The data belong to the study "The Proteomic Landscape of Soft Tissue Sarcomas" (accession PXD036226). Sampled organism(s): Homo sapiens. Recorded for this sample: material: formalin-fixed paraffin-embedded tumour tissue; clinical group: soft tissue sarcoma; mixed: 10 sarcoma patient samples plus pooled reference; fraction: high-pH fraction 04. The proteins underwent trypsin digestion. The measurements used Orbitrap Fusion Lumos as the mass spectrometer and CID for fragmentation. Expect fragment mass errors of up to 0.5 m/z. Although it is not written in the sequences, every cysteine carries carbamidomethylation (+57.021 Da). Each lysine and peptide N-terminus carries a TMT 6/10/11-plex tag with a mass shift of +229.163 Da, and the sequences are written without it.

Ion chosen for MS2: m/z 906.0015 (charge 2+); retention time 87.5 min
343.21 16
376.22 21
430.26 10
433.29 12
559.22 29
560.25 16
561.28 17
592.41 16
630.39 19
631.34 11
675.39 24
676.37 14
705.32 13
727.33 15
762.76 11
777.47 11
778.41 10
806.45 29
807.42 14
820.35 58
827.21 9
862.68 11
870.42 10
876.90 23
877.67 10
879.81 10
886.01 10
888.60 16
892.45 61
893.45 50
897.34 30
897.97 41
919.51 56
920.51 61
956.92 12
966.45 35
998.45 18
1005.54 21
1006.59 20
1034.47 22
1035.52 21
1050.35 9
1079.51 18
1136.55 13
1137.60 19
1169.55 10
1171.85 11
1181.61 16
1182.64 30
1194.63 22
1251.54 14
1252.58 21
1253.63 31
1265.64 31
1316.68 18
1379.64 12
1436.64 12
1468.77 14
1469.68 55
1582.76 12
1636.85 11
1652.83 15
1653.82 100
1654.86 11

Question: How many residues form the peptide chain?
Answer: Residue count: 12.

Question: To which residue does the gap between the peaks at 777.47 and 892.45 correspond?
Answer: The observed gap, 114.98, agrees with the residue mass of aspartate (D), 115.03.

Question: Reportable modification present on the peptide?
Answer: No, none.

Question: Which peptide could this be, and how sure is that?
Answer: {"ISEAFDLMNQGK": "confident, 99%"}

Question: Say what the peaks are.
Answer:
343.21,b1
376.22,y1
430.26,b2
433.29,y2
559.22,b3
561.28,y3
630.39,b4
675.39,y4
676.37,y4 M+1
777.47,b5
806.45,y5
807.42,y5 M+1
892.45,b6
897.34,precursor-H2O^2
897.97,precursor-NH3^2
919.51,y6
1005.54,b7
1034.47,y7
1136.55,b8
1181.61,y8
1252.58,y9
1468.77,y11